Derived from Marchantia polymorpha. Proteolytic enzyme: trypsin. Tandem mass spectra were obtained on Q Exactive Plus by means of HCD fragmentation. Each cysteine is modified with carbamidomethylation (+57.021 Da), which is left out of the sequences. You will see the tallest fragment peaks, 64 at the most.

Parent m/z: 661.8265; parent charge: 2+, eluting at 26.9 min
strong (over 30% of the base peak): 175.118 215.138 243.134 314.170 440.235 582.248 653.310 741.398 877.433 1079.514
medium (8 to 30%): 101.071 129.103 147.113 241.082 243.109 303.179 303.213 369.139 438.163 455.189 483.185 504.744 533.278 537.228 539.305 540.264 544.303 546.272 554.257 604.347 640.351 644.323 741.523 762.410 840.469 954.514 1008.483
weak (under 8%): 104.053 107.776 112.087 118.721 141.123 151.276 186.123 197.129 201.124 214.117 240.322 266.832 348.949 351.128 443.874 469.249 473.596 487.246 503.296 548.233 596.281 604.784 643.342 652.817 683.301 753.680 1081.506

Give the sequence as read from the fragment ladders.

Precursor m/z 661.8265 at 2+ works out to 1321.638 Da neutral mass.

From the C-terminus, the y series, with water plus one proton (19.018) as its origin:
y1 175.118: +156.100 = R
y2 303.179: +128.061 = Q
y3 440.235: +137.056 = H
y4 539.305: +99.070 = V
y5 640.351: +101.046 = T
y6 741.398: +101.047 = T
y7 840.469: +99.071 = V
y8 954.514: +114.045 = N
Between the last y ion and the whole peptide (MH+): 368.13 = an unresolved gap

b series (read from the N-terminus; start 1.007, a proton):
b? 241.082: +240.075 = an unresolved gap
b? 369.139: +128.057 = Q
b? 483.185: +114.046 = N
b? 582.248: +99.063 = V
b? 683.301: +101.053 = T

Sequence with mass gaps: [gap 240.075]QNVTTVHQR.

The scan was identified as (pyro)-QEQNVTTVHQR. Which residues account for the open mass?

(pyro)-QE accounts for the 240.075 gap (calc. 240.075).
Total: 1321.637 Da calculated, 1321.638 Da from the precursor.

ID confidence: 99%
Matched peaks: {"101.071": "immonium Q", "112.087": "immonium R-NH3", "175.118": "y1", "186.123": "internal NV-CO", "201.124": "internal VT", "214.117": "internal NV", "241.082": "b2", "243.109": "internal QN", "303.179": "y2", "351.128": "b3-H2O", "369.139": "b3", "440.235": "y3", "455.189": "a4", "469.249": "y8-NH3++", "483.185": "b4", "533.278": "y9-NH3++", "539.305": "y4", "554.257": "a5", "582.248": "b5", "640.351": "y5", "652.817": "prec-H2O++", "653.310": "prec-NH3++", "683.301": "b6", "741.398": "y6", "840.469": "y7", "954.514": "y8"}